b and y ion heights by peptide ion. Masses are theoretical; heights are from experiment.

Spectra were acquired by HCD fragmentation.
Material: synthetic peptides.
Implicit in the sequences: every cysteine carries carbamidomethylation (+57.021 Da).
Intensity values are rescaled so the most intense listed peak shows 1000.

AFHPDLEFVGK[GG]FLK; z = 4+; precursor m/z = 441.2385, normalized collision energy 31
147.113;270 y_1
260.197;140 y_2
284.629;50 b_5++
325.205;160 y_4++
341.171;10 b_6++
353.716;70 y_5++
356.172;380 b_3
403.250;80 y_6++
405.693;60 b_7++
407.265;250 y_3
476.784;30 y_7++
479.227;20 b_8++
568.251;320 b_5
649.403;440 y_4
681.336;380 b_6
703.888;30 y_11++
706.425;1000 y_5
805.493;180 y_6
810.378;550 b_7
952.561;40 y_7
957.446;150 b_8
1056.515;20 b_9
1081.604;20 y_8

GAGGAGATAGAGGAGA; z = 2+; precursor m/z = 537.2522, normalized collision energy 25
129.066;120 b_2
147.076;1000 y_2
186.087;40 b_3
218.114;160 y_3
243.109;110 b_4
275.135;60 y_4
314.146;130 b_5
332.156;50 y_5
371.167;60 b_6
442.204;90 b_7
460.215;170 y_7
543.252;90 b_8
614.289;120 b_9
632.300;40 y_9
671.311;120 b_10
742.348;90 b_11
760.358;30 y_11
799.369;90 b_12
856.391;680 b_13
927.428;460 b_14
984.449;110 b_15

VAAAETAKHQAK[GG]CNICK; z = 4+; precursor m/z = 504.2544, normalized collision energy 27
147.113;40 y_1
171.113;180 b_2
242.150;30 b_3
307.143;70 y_2
420.228;10 y_3
468.723;10 y_6++
491.247;10 y_11+++
524.929;30 y_12+++
534.270;20 y_4
567.943;90 y_13+++
568.271;100 y_8++
591.623;240 y_14+++
615.302;1000 y_15+++
636.800;40 y_9++
638.981;900 y_16+++
694.301;50 y_5
700.848;50 y_10++
736.366;100 y_11++
786.890;230 y_12++
851.412;210 y_13++
886.930;180 y_14++
922.449;20 y_15++
936.439;20 y_6
1007.476;30 y_7

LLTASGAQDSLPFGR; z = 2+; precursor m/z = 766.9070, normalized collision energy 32
175.119;60 y_1
227.175;410 b_2
232.140;90 y_2
328.223;190 b_3
379.209;40 y_3
399.260;30 b_4
460.235;30 y_8++
476.262;1000 y_4
486.292;20 b_5
543.314;20 b_6
567.781;30 y_11++
589.346;110 y_5
614.351;10 b_7
676.378;410 y_6
791.405;380 y_7
919.463;360 y_8
944.468;20 b_10
990.500;220 y_9
1047.522;600 y_10
1134.554;700 y_11
1205.591;300 y_12
1306.639;380 y_13

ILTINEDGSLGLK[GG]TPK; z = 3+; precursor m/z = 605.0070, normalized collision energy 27
147.113;80 y_1
227.175;500 b_2
244.166;220 y_2
328.223;110 b_3
345.213;240 y_3
350.721;60 y_5++
379.232;90 y_6++
435.774;110 y_7++
479.290;20 y_8++
507.801;20 y_9++
587.351;310 y_4
629.836;40 y_11++
686.857;550 y_12++
700.435;100 y_5
734.904;40 b_13++
743.399;210 y_13++
757.457;1000 y_6
785.428;190 b_14++
793.923;950 y_14++
850.465;290 y_15++
870.541;180 y_7
943.473;60 b_9
957.573;100 y_8
1014.594;210 y_9
1129.621;220 y_10
1258.664;90 y_11
1372.707;130 y_12

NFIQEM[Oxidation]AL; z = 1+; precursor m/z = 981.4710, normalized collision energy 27
203.139;100 y_2
262.119;760 b_2
350.174;360 y_3
375.203;1000 b_3
479.217;430 y_4
503.261;380 b_4
607.276;820 y_5
632.304;840 b_5
720.360;350 y_6
779.339;610 b_6
850.376;660 b_7
867.428;90 y_7